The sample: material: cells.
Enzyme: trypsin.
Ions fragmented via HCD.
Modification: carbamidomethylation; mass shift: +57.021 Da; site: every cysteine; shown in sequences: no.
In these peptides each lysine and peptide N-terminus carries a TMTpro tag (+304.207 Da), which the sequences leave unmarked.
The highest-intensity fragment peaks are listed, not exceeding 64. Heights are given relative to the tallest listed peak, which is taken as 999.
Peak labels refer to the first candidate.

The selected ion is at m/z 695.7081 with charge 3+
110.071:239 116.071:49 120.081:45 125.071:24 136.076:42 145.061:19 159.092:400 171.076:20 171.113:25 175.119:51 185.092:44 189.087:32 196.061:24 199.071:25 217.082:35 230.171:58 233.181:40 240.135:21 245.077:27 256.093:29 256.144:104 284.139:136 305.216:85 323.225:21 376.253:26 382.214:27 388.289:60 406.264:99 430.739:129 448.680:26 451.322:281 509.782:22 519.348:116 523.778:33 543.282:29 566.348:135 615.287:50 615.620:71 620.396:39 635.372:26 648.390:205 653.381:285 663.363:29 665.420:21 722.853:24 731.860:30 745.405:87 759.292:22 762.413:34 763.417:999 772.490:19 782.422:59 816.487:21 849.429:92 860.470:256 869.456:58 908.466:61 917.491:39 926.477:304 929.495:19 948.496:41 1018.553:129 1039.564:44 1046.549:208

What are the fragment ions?
451.322: y1, 566.348: y2, 653.381: y3, 782.422: y4, 869.456: y5, 926.477: y6, 1039.564: y7, 406.264: b1, 519.348: b2, 648.390: b3, 763.417: b4, 860.470: b5, 1046.549: b6, 635.372: y3-18, 908.466: y6-18, 745.405: b4-18, 620.396: a3, 1018.553: a6, 145.061: int GS, 171.113: int IG, 189.087: int SE-28, 199.071: int SE-18, 217.082: int SE, 245.077: int ED, 256.144: int PW-28, 284.139: int PW, 159.092: imm(W), 305.216: whole tag

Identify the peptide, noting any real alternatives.
TLEDPWIGSESDK (confidence 0.99)

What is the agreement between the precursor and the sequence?
The theoretical m/z is 695.7047, which gives an error of +4.9 ppm.